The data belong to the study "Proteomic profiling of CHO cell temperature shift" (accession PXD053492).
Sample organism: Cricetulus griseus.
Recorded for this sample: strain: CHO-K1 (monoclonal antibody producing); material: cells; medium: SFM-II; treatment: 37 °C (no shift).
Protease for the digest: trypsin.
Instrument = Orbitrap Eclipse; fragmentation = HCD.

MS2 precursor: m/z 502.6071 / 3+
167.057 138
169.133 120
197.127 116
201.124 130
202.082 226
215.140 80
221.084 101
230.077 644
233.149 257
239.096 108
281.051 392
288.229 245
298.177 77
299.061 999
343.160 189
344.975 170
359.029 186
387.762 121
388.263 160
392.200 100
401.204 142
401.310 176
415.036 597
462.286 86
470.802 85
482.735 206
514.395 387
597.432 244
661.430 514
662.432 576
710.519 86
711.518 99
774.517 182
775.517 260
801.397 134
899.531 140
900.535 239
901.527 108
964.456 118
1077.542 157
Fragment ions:
y2+: 233.15
b7+: 801.40
b7++: 401.20
b8+: 964.46
b8++: 482.74
b9+: 1077.54
y2-H2O+: 215.14
y8-H2O+: 901.53
b7-H2O++: 392.20
Interpretation: HHSPQTLYLPVTL (fair, 70%); other (speculative, 30%)
Precursor neutral mass: 1504.799 Da